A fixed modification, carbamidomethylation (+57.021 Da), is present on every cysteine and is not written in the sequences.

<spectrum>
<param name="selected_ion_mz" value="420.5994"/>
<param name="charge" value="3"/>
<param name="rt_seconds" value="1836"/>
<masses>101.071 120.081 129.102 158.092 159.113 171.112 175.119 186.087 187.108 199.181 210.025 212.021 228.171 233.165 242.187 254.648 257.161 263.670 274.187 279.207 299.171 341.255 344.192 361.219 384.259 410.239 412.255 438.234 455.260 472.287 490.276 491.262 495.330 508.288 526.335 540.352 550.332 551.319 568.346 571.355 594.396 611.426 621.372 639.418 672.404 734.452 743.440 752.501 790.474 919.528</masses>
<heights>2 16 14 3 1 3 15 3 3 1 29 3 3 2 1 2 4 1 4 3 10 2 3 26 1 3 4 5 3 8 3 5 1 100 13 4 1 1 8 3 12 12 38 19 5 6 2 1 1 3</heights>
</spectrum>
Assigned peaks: 175.119: y1 +R, 274.187: y2 +V, 361.219: y3 +S, 508.288: y4 +F, 254.648: y4^2+, 621.372: y5 +L, 734.452: y6 +I, 919.528: y8 +GQ, 228.171: b2 +VK, 341.255: b3 +I, 526.335: b5 +GQ, 263.670: b5^2+, 639.418: b6 +I, 752.501: b7 +L, 158.092: y1-NH3, 257.161: y2-NH3, 344.192: y3-NH3, 490.276: y4-H2O, 491.262: y4-NH3, 611.426: a6, 159.113: int SV-CO, 171.112: int IG, 186.087: int GQ, 187.108: int SV, 242.187: int KI, 299.171: int IGQ, 412.255: int IGQI, 101.071: Imm-Q, 120.081: Imm-F
Top hit: VKIGQILFSVR (near certain, 98%)
Mods: none; Formula: C59H102N16O14; Bond coverage: 8 of 10; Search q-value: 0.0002; Source protein: Ribosomal protein L10, putative (ACA1_061530, L8GXX4); Residues: 129-139; Taxon: Acanthamoeba castellanii

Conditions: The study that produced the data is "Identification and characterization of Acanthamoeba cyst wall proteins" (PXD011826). The biological material was derived from Acanthamoeba castellanii str. Neff. Experimental condition: strain: Neff; material: purified mature cyst walls. Proteins were cut into peptides with trypsin.